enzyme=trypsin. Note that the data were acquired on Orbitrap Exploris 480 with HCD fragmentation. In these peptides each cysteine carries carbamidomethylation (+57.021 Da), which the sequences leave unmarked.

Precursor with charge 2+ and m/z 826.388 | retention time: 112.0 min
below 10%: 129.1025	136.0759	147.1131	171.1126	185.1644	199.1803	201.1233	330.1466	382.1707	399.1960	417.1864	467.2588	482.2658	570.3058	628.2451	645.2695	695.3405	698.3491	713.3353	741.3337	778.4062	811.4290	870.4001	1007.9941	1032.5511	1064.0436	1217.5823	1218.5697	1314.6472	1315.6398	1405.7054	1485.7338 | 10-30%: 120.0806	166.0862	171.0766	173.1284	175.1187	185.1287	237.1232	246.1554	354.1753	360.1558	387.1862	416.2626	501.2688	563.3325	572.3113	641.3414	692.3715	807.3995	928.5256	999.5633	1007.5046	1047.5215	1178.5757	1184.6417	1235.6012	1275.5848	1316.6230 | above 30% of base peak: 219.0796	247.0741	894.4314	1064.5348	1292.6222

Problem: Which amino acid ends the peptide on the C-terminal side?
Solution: Arginine, R.

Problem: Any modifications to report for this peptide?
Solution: No.

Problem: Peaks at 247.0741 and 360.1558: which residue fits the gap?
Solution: Peak-to-peak difference 113.0817; matches leucine or isoleucine (L/I), residue mass 113.0841.

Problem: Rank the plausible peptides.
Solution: DMLGGNGISDEFGIAR
Assignment confidence: 99%
Not ruled out: none

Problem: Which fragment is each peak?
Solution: 120.0806 imm. F; 171.1126 internal LG; 173.1284 internal IS-CO; 175.1187 y(1); 185.1287 internal IA; 201.1233 internal IS; 219.0796 a(2); 246.1554 y(2); 247.0741 b(2); 360.1558 b(3); 416.2626 y(4); 563.3325 y(5); 628.2451 b(7)-NH3; 645.2695 b(7); 692.3715 y(6); 807.3995 y(7); 894.4314 y(8); 1007.5046 y(9); 1064.5348 y(10); 1178.5757 y(11); 1217.5823 y(12)-H2O; 1218.5697 y(12)-NH3; 1235.6012 y(12); 1275.5848 y(13)-NH3; 1292.6222 y(13); 1405.7054 y(14)

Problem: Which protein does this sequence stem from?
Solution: glutaryl-CoA dehydrogenase (ETF) (pRL110386, Q1M600, Rhizobium johnstonii), residues 346 to 361; it is shared, with other genes numbering 17.